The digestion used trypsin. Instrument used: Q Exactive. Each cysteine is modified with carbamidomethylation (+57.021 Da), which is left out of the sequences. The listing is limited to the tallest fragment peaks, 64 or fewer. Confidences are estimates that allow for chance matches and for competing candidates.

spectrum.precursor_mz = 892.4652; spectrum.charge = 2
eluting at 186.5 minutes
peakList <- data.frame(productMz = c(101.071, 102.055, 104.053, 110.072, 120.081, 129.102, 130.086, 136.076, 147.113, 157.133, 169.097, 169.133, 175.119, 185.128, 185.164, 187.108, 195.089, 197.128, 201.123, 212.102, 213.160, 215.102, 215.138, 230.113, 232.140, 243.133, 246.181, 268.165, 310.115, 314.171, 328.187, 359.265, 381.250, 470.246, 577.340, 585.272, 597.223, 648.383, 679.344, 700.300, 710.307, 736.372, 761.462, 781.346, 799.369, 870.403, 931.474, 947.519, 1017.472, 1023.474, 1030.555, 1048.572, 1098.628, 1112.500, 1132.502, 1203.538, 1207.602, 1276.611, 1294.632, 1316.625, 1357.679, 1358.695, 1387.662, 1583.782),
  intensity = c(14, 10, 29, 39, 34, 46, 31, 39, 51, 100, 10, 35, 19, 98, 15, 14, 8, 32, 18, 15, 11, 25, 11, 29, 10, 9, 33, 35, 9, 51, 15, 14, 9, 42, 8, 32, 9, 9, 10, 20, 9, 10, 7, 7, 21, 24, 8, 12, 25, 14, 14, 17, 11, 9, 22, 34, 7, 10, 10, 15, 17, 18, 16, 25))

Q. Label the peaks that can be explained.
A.
* 102.055 = immonium E
* 104.053 = immonium M
* 110.072 = immonium H
* 129.102 = y1-H2O
* 130.086 = y1-NH3
* 147.113 = y1
* 157.133 = a2
* 185.128 = b2
* 185.164 = internal LV-CO
* 195.089 = internal GH
* 213.160 = internal LV
* 215.138 = internal IE-CO
* 243.133 = internal IE
* 246.181 = y2
* 310.115 = internal N(+0.98)GH
* 314.171 = b3
* 359.265 = y3
* 577.340 = y5
* 648.383 = y6
* 679.344 = y13++
* 736.372 = b7
* 761.462 = y7
* 947.519 = y9
* 1023.474 = b10
* 1030.555 = y10-H2O
* 1048.572 = y10
* 1207.602 = b12
* 1276.611 = b13-H2O
* 1294.632 = b13
* 1357.679 = y13

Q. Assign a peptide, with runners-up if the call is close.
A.
1. AIELN(+0.98)GHTADIASMLVK	firm

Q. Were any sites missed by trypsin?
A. Zero missed sites.